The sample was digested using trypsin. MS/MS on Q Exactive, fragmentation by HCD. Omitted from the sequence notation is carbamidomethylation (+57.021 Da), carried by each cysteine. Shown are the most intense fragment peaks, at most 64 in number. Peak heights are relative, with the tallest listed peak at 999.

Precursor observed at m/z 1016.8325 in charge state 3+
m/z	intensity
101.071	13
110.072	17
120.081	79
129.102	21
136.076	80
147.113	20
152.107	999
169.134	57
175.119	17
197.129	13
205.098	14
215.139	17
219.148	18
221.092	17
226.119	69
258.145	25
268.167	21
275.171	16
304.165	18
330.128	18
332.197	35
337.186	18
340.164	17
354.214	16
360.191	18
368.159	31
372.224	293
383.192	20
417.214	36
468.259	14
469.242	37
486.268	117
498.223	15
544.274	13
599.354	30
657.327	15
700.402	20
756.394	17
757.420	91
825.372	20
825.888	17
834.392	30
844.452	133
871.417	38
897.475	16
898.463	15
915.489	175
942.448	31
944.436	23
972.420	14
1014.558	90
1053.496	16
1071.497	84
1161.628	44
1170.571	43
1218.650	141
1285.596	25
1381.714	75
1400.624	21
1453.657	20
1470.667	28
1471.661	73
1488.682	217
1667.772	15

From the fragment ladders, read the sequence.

The precursor's neutral mass is 3047.476 Da, given m/z 1016.8325 and charge 3+.

Reading the y ions from the C-terminus, with water plus a proton (19.018) as the start:
y1 147.113: +128.095 = K
y2 275.171: +128.058 = Q
y3 372.224: +97.053 = P
y4 486.268: +114.044 = N
y5 599.354: +113.086 = L/I
y6 700.402: +101.048 = T
y7 757.420: +57.018 = G
y8 844.452: +87.032 = S
y9 915.489: +71.037 = A
y10 1014.558: +99.069 = V
y11 1161.628: +147.070 = F
y12 1218.650: +57.022 = G
y13 1381.714: +163.064 = Y
Last y -> MH+ (whole peptide): 1666.77 = a gap of unknown composition

Starting from a proton (1.007), the b series reads from the N-terminus:
b2 197.129: +196.122 = a gap that fits P + V (order open)
b 756.394: +559.265 = a gap of unknown composition
b 871.417: +115.023 = D
b 942.448: +71.031 = A
b 1071.497: +129.049 = E
b 1170.571: +99.074 = V
b 1285.596: +115.025 = D
b 1400.624: +115.028 = D
b 1471.661: +71.037 = A
b 1667.772: +196.111 = a gap that fits P + V (order open)

These steps get as far as [196.122][559.265]DAEVDDA[196.111]YGFVASGTLNPQK, leaving the gaps open. Any L could be I.

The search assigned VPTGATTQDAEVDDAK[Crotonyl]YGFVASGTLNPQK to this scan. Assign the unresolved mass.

196.122: VP, 196.121 by calculation
559.265: TGATTQ, 559.260 by calculation
196.111: K[Crotonyl], 196.121 by calculation
Calculated mass 3047.472 Da; observed 3047.476 Da.

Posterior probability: 0.99
Interpreted peaks: y1 (147.113); y2 (275.171); y3 (372.224); y4 (486.268); y5 (599.354); y6 (700.402); y7 (757.420); y8 (844.452); y9 (915.489); y10 (1014.558); y11 (1161.628); y12 (1218.650); y13 (1381.714); b2 (197.129); b8 (756.394); b9 (871.417); b10 (942.448); b11 (1071.497); b12 (1170.571); b13 (1285.596); b14 (1400.624); b15 (1471.661); b16 (1667.772); b16²⁺ (834.392); b18²⁺ (944.436); y1-H2O (129.102); y2-NH3 (258.145); y3-H2O (354.214); y4-H2O (468.259); y4-NH3 (469.242); y9-H2O (897.475); y9-NH3 (898.463); b4-H2O (337.186); b11-H2O (1053.496); b15-H2O (1453.657); b16-NH3²⁺ (825.888); a2 (169.134); GF internal (205.098); TL internal (215.139); YG internal (221.092); PQ internal (226.119); AK[Crotonyl] internal (268.167); GFV internal (304.165); VDD internal (330.128); K[Crotonyl]Y-CO internal (332.197); NPQ internal (340.164); K[Crotonyl]Y internal (360.191); YGF internal (368.159); DAK[Crotonyl] internal (383.192); K[Crotonyl]YG internal (417.214); DDAK[Crotonyl] internal (498.223); immonium Q (101.071); immonium F (120.081); immonium Y (136.076)